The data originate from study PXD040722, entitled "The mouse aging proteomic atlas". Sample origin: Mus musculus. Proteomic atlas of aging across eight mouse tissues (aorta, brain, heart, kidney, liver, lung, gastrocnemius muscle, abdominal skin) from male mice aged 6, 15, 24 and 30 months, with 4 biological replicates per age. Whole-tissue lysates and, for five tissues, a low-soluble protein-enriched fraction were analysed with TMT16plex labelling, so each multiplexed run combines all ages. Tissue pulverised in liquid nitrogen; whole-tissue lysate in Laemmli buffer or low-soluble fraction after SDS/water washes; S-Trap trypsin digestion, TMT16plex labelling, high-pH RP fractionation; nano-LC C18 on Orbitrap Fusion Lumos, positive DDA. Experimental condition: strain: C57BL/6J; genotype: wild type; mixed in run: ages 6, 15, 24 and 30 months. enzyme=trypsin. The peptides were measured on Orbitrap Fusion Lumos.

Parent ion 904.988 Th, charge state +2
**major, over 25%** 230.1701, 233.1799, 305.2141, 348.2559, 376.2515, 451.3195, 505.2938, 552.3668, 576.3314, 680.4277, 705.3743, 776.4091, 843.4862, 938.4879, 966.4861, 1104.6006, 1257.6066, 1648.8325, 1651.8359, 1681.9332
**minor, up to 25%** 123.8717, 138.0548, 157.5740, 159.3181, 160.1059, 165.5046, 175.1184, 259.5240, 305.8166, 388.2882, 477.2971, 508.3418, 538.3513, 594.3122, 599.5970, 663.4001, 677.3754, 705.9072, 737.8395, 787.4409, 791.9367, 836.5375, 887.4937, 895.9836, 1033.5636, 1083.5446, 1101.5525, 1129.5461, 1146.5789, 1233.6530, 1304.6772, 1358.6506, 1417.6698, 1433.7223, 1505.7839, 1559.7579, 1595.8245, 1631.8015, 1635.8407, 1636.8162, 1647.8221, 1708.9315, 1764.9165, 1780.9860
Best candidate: (tmtpro)-AEAEAW(kyn)YQTK(tmtpro)
Probability correct: 0.90
Could also be: none close
PTMs: a TMTpro tag on the N-terminus, oxidation to kynurenine on W6 and a TMTpro tag on K10; Intensity explained: 61%; Backbone bonds with an ion: 9 of 9; Protein: Keratin, type II cytoskeletal 7 (Krt7, Q9DCV7); Location: 271-280; Species: Mus musculus; Order not fixed by the main ion series: none
Fragment assignments: [(451.3195, "y1"), (705.3743, "b4"), (376.2515, "b1"), (966.4861, "b6"), (305.2141, "tag ion"), (552.3668, "y2"), (680.4277, "y3"), (505.2938, "b2"), (843.4862, "y4"), (938.4879, "a6"), (776.4091, "b5"), (1257.6066, "b8"), (1104.6006, "y6"), (576.3314, "b3"), (348.2559, "a1"), (1129.5461, "b7"), (1304.6772, "y8"), (477.2971, "a2"), (1101.5525, "a7"), (1358.6506, "b9"), (663.4001, "y3-NH3"), (1233.6530, "y7"), (895.9836, "p-H2O++"), (1033.5636, "y5"), (677.3754, "a4"), (1433.7223, "y9")]